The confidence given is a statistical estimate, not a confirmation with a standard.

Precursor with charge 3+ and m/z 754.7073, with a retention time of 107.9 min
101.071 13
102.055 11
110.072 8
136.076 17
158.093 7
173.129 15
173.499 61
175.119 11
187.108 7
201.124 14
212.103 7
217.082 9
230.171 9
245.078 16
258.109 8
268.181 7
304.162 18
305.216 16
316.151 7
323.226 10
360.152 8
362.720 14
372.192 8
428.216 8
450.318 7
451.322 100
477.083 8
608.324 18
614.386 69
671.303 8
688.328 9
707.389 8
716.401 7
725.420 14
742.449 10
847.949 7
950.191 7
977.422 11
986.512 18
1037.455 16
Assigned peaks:
* 451.322 = y1
* 614.386 = y2
* 986.512 = y5
* 136.076 = imm Y
* 245.078 = int(DE)
* 305.216 = cleaved tag
* 173.129 = int(IS-CO)
* 201.124 = int(IS)
* 725.420 = y3-NH3
* 101.071 = imm Q
* 977.422 = b11
* 102.055 = imm E
* 742.449 = y3
* 217.082 = int(DE-CO)
* 688.328 = b8
* 671.303 = b8-NH3
* 360.152 = b4
* 258.109 = int(EQ)
* 372.192 = int(GSNI)
* 187.108 = int(VS)
* 316.151 = int(SLD)
Call: TGSNISGASSDVSLDEQYK(tmtpro)
Conf.: 0.90
Other possibilities: -
Elemental formula: C88[13C]7H153N23[15N]2O38; Calculated mass: 2261.0984 Da; Intensity explained: 62%; Protein: Oxysterol-binding protein 1 (Osbp, Q3B7Z2); Order not shown by the fragments: T1-N4, I5-A8, S9-D11, V12-L14, D15-E16

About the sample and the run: The sample material stems from Mus musculus. Protein digestion was performed with trypsin. These are HCD spectra acquired on Orbitrap Fusion.